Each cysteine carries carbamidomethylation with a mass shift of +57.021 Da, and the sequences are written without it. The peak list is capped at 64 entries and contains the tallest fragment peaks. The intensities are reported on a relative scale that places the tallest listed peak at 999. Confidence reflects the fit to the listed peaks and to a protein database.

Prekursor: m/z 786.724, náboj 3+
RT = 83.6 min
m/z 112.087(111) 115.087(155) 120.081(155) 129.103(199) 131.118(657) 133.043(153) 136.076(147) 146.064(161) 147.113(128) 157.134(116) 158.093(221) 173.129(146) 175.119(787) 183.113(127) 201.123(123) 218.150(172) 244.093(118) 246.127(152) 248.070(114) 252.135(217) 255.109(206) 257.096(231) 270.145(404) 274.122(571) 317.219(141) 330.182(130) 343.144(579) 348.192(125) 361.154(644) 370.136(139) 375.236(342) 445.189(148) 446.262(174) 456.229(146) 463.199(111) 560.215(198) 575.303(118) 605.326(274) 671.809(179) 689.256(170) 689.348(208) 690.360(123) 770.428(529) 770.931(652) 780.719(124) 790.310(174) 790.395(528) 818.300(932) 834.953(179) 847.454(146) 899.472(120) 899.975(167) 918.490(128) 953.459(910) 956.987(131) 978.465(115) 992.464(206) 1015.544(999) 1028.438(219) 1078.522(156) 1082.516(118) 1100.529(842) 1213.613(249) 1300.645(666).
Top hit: (carb)-MDRDEEPLSARPALETESLR
Estimated probability: 65%
Other contenders: anything else (prob. 35%)
Observed mass: 2357.150 Da
Assignments: y1 at 175.12; y3 at 375.24; y5 at 605.33; y7 at 847.45; y8 at 918.49; y9 at 1015.54; y14²⁺ at 770.43; y15²⁺ at 834.95; y16²⁺ at 899.47; y17²⁺ at 956.99; y18³⁺ at 690.36; b17²⁺ at 992.46; y1-NH3 at 158.09; p-H2O³⁺ at 780.72; imm R-NH3 at 112.09; y14²⁺ 13C at 770.93; y16²⁺ 13C at 899.98

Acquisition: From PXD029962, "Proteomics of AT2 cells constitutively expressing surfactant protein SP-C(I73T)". Organism(s): Mus musculus. The sample: strain: C57BL/6J; material: isolated lung alveolar type 2 cells; genotype: Sftpc I73T knock-in (I73T/CreERT). Cleaved with trypsin. Acquired on Q Exactive HF with HCD.